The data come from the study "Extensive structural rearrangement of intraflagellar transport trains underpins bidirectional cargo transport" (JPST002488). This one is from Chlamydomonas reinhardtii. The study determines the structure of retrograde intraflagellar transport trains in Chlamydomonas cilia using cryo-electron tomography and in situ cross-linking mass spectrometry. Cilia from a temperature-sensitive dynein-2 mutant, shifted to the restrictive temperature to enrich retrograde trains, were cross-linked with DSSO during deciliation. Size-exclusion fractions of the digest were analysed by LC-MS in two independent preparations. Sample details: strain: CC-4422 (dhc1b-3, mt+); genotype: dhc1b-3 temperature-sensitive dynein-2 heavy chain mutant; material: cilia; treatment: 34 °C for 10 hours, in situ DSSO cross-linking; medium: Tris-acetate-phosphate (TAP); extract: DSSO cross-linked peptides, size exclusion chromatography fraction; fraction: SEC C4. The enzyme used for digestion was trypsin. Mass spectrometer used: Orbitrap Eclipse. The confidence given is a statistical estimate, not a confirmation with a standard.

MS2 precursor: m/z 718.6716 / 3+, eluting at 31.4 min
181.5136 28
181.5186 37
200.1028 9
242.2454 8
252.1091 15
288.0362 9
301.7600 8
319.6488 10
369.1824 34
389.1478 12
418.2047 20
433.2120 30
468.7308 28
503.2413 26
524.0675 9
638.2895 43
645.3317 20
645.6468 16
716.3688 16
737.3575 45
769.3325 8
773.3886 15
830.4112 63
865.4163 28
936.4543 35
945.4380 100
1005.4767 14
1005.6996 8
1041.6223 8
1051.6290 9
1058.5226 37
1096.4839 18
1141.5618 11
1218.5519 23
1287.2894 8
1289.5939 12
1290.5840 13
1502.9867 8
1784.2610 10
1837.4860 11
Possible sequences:
1) NHSVEAVQAC[+57.0215]LDGGANINER	99%
Modified residues: carbamidomethylation on C10
Chemical formula: C86H140N30O33S
Monoisotopic mass: 2152.9920 Da
Mass error: +0.5 ppm
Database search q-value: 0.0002
Protein match: Uncharacterized protein (CHLRE_03g177550v5, A0A2K3DXI5)
Residues: 15-34
Observed mass: 2152.993 Da
Order taken from the database: N1-H2, S3-A6, N16-I17, N18-R20
Assigned peaks:
418.2047  y3
645.3317  y5
716.3688  y6
773.3886  y7
830.4112  y8
945.4380  y9
1058.5226  y10
1218.5519  y11
1289.5939  y12
252.1091  b2
638.2895  b6
319.6488  b6++
737.3575  b7
369.1824  b7++
865.4163  b8
433.2120  b8++
936.4543  b9
468.7308  b9++
1096.4839  b10
200.1028  QA internal
389.1478  C[+57.0215]LD internal